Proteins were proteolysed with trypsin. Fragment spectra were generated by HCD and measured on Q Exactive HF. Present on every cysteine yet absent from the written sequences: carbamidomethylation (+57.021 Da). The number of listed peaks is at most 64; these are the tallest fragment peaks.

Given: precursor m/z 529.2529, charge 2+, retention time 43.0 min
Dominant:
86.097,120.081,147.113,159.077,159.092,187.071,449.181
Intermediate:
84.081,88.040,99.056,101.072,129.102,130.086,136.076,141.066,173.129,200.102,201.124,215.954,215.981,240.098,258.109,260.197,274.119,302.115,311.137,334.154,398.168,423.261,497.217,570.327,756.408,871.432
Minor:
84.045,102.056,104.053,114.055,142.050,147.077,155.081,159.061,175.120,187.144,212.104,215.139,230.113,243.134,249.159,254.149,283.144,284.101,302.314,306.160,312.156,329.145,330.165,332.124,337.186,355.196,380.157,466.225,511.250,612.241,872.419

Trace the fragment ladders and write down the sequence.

The neutral mass of the precursor (m/z 529.2529, 2+) is 1056.491 Da.

y series (read from the C-terminus; start 19.018, water plus a proton):
y1 147.113: +128.095 = K
y2 260.197: +113.084 = L/I
y3 423.261: +163.064 = Y
y4 570.327: +147.066 = F
y5 756.408: +186.081 = W
y6 871.432: +115.024 = D
Gap between the last y ion and the whole peptide (MH+): 186.07 = a mass that would fit W, or A + D, or E + G

What the steps support is (186.07 Da)DWFYLK; they leave the rest open. L = Leu or Ile.

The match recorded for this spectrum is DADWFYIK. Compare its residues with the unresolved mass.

- DA: calculated 186.064, observed 186.07
Whole peptide: calculated 1056.492 Da, measured 1056.491.

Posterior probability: 0.99
Annotation: imm(K-17) at 84.08 | imm(L/I) at 86.10 | a1 at 88.04 | imm(F) at 120.08 | y1-18 at 129.10 | y1-17 at 130.09 | imm(Y) at 136.08 | y1 at 147.11 | a2 at 159.08 | imm(W) at 159.09 | b2 at 187.07 | y2 at 260.20 | int(DW-28) at 274.12 | int(FY-28) at 283.14 | int(DW) at 302.12 | int(WF-28) at 306.16 | int(FY) at 311.14 | int(WF) at 334.15 | y3 at 423.26 | int(DWF) at 449.18 | int(WFY) at 497.22 | y4 at 570.33 | int(DWFY) at 612.24 | y5 at 756.41 | y6 at 871.43